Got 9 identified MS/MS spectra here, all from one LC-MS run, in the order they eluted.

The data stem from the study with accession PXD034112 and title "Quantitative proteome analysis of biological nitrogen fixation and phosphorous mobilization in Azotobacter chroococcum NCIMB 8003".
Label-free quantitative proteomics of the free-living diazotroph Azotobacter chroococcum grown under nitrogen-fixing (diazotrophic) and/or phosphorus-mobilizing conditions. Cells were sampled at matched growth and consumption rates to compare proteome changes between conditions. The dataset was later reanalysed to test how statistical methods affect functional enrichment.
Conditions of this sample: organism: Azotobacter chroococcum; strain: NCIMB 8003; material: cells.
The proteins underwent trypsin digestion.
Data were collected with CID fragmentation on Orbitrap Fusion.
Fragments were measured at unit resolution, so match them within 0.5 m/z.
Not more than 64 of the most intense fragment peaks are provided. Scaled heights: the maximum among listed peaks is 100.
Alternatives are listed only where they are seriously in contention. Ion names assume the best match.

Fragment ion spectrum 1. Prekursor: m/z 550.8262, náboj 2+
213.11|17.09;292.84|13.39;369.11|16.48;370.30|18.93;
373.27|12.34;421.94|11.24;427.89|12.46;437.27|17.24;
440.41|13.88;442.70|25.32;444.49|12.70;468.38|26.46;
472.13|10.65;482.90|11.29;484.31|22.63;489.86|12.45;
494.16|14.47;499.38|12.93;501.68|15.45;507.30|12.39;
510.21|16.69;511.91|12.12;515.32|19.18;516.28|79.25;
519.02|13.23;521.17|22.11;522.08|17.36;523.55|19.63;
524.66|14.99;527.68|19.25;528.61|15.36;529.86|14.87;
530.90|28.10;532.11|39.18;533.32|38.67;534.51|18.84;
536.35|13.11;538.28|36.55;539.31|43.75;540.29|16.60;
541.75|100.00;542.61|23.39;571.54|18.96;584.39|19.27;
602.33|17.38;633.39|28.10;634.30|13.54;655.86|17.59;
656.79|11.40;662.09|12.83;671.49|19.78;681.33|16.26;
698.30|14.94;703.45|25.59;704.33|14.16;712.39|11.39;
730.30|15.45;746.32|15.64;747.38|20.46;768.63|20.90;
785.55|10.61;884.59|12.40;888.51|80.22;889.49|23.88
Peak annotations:
213.11: b2
468.38: b5
532.11: y5
541.75: parent-H2O++
633.39: y6
634.30: y6 M+1
746.32: y7
888.51: y9
889.49: y9 M+1
Proposed peptide: LVAALTEQAGK, probability 0.99
Chemical formula: C48H85N13O16; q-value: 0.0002

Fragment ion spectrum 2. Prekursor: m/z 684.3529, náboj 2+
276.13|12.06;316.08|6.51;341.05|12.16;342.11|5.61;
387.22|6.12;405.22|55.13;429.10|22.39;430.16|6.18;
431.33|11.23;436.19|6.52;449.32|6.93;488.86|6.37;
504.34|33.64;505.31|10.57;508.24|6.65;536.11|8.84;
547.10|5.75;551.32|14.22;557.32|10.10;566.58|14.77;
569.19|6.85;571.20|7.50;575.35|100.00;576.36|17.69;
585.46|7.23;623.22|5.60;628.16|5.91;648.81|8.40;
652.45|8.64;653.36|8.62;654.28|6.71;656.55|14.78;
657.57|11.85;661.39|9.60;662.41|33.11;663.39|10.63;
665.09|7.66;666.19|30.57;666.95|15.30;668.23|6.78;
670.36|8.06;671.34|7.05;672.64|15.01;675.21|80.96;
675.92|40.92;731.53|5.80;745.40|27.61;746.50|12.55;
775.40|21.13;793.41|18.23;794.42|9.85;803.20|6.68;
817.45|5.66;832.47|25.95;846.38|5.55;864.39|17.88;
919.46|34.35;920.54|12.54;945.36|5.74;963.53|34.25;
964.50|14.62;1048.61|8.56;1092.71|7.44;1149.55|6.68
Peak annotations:
276.13: y2
387.22: y3-H2O
405.22: y3
431.33: b4-H2O
449.32: b4
504.34: y4
505.31: y4 M+1
508.24: a5
536.11: b5
557.32: y5-H2O
575.35: y5
576.36: y5 M+1
623.22: b6
648.81: y12++
675.21: parent-H2O++
745.40: y7
746.50: y7 M+1
775.40: b8-H2O
793.41: b8
794.42: b8 M+1
832.47: y8
846.38: b9-H2O
864.39: b9
919.46: y9
920.54: y9 M+1
963.53: b10
964.50: b10 M+1
1048.61: y10
1149.55: y11
Proposed peptide: AFTESSGIAVETR, probability 0.99
Chemical formula: C58H94N16O22; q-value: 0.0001

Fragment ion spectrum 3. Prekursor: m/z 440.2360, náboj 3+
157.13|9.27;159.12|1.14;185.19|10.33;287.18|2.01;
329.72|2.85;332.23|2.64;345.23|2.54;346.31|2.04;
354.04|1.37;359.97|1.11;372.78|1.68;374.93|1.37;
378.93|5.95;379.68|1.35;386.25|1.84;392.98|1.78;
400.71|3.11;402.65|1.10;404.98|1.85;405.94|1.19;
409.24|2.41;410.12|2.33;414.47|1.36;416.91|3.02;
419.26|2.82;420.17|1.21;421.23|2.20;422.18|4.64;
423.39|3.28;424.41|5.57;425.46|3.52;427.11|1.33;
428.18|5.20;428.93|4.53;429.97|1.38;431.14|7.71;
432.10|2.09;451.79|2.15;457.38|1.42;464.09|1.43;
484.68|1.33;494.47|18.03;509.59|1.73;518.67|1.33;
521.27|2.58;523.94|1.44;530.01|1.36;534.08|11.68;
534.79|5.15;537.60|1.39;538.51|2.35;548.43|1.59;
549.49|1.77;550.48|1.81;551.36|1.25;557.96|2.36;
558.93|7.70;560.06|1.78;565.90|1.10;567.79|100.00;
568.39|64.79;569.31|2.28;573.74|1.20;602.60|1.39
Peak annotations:
157.13: a2 or y1-H2O
185.19: b2
332.23: b3
494.47: y9++
567.79: y10++
Proposed peptide: ALFDTLSTHASR, probability 0.85
Chemical formula: C57H91N17O19; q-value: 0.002

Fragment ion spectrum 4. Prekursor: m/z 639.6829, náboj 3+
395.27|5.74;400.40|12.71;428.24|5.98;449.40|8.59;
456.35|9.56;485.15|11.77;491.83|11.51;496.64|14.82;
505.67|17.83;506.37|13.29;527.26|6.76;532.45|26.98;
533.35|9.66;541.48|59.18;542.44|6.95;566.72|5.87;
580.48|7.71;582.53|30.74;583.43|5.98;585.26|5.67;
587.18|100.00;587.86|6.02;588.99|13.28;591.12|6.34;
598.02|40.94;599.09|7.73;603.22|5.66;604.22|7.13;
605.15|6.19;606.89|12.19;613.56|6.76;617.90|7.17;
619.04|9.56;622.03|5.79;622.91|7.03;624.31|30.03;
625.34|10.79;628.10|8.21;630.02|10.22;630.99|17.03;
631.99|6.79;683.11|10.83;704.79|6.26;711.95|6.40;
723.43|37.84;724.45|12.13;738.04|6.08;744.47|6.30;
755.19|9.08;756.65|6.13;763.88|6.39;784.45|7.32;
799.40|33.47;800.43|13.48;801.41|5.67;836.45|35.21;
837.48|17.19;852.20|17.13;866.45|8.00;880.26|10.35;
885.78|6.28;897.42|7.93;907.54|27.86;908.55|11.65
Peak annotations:
428.24: b4
456.35: b8++
505.67: b9++
532.45: b10-H2O++
541.48: b10++
588.99: b11-H2O++
598.02: b11++
624.31: y5
625.34: y5 M+1
711.95: b13++
723.43: y6
724.45: y6 M+1
836.45: y7
837.48: y7 M+1
852.20: y15++
907.54: y8
908.55: y8 M+1
Proposed peptide: LTGREPEQVALVENYAK, probability 0.99
Chemical formula: C84H137N23O28; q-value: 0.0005

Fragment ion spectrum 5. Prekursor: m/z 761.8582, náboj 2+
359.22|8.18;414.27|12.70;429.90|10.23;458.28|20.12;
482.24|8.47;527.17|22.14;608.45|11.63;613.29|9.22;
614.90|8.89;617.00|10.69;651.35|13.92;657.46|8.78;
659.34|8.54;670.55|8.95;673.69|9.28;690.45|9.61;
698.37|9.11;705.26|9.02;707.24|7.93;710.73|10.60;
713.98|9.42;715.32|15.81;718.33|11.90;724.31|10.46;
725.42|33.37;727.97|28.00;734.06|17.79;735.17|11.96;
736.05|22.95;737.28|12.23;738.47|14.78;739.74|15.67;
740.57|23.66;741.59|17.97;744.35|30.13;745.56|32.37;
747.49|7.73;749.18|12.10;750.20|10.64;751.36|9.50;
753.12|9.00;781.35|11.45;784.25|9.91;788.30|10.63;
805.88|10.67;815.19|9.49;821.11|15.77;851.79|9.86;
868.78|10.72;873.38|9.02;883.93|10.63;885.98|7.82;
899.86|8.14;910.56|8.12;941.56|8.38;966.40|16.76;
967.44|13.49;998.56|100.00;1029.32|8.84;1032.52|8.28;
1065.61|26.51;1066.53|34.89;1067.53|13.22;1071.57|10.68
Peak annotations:
359.22: b4
458.28: b5
651.35: y5
725.42: b8-H2O
753.12: parent-H2O++
966.40: y8
1065.61: y9
Proposed peptide: AGDDVVDAEFEEVK, probability 0.90
Chemical formula: C65H99N15O27; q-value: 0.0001

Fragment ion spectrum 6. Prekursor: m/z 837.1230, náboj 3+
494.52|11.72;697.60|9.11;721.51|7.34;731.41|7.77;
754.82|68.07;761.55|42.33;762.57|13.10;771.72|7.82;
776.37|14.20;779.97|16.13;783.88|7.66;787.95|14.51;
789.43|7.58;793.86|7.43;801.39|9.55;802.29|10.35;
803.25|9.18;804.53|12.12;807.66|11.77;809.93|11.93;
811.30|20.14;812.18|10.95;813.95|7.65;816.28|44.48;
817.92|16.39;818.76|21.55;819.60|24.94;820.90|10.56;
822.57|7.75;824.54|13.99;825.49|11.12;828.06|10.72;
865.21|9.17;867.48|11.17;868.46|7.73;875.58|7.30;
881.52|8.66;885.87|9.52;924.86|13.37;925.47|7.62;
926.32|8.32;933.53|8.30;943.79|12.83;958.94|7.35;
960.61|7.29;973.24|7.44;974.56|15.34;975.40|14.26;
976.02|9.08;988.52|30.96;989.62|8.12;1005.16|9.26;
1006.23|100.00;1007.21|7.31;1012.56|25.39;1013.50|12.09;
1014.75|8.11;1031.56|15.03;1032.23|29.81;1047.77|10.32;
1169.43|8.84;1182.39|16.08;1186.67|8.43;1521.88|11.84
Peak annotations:
761.55: y14++
776.37: b7
779.97: y21+++
817.92: y15++
867.48: y16++
875.58: b8
881.52: y7
924.86: y17++
960.61: a9
974.56: y18++
988.52: b9
989.62: b9 M+1
1012.56: y8
1013.50: y8 M+1
1031.56: y19++
1169.43: y21++
1182.39: b22++ or y10
1521.88: y14
Proposed peptide: TAFKNVDVIPAGNGIMHQINLEK, probability 0.90
Chemical formula: C111H181N31O33S; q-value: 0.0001

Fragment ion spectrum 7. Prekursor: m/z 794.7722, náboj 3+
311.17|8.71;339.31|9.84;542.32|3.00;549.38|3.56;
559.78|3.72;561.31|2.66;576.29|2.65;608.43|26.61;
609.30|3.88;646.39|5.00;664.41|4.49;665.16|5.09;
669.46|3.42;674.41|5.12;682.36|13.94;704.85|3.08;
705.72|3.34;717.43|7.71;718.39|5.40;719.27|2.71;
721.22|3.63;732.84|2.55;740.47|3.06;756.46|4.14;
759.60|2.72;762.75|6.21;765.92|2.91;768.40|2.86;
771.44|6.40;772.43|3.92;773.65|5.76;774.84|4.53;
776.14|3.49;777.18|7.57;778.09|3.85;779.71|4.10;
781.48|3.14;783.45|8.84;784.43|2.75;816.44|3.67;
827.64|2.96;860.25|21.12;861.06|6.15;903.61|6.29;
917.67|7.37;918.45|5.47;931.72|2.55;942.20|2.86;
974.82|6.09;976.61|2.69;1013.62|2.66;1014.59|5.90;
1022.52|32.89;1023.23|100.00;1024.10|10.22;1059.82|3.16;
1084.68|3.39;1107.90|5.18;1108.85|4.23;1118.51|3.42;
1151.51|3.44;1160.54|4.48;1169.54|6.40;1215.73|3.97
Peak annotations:
311.17: a4
339.31: b4
549.38: b6
664.41: b7
682.36: y20+++
816.44: y8
860.25: y17++ or b18-H2O++
917.67: y18++
931.72: b10
1022.52: y20++
1107.90: y22++
Proposed peptide: APGLPIDGPLQYDAASVASVGKQK, probability 0.99
Chemical formula: C106H172N28O34; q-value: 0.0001

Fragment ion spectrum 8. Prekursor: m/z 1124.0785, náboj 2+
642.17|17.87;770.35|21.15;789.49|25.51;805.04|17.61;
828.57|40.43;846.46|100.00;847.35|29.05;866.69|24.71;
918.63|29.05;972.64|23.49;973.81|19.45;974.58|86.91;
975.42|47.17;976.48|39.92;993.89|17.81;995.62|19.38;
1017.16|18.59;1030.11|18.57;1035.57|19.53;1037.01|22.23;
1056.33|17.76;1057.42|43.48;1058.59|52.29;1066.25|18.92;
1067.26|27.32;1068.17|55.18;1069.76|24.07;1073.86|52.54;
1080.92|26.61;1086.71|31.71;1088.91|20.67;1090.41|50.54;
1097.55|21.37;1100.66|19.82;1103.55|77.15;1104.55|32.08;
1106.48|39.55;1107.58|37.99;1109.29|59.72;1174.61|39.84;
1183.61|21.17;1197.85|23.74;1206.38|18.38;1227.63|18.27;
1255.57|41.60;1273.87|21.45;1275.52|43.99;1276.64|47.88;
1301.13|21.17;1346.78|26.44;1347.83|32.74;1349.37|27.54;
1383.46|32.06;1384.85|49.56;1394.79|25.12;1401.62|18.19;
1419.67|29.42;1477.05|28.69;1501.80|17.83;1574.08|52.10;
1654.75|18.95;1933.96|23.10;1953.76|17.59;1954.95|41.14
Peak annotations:
789.49: y7
846.46: y8
847.35: y8 M+1
972.64: b10
974.58: y10
975.42: y10 M+1
1017.16: y21++
1103.55: y11
1104.55: y11 M+1
1174.61: y12
1255.57: b13-H2O
1275.52: y13
1346.78: y14
1401.62: b15
1654.75: b18
1933.96: y20
Proposed peptide: LTVAGSDQEATAEGAGPVDAIFK, probability 0.99
Chemical formula: C97H155N25O36; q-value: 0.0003

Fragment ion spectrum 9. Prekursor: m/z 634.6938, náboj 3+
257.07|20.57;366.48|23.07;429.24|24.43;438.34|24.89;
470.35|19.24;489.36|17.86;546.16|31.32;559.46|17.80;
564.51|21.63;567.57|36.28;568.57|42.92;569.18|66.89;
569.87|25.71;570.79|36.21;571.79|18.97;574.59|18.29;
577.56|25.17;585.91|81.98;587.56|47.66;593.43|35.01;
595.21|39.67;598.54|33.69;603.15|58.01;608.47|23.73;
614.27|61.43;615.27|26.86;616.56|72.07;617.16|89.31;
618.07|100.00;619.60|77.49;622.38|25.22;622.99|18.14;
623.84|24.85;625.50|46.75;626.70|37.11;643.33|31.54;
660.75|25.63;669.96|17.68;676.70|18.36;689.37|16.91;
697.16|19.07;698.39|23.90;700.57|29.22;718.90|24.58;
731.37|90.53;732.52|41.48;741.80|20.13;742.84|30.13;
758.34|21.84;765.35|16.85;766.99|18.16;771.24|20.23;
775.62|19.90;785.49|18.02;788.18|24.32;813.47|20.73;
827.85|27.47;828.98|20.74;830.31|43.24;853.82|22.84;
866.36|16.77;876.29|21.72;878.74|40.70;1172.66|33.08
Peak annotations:
429.24: b4
489.36: y4
618.07: y5
643.33: b6
698.39: b13-H2O++
731.37: y6
732.52: y6 M+1
771.24: b14++
788.18: y14++
827.85: b15++
830.31: y7
878.74: b16++
Proposed peptide: LTLTTIGQDEVIEQITK, probability 0.99
Chemical formula: C83H144N20O30; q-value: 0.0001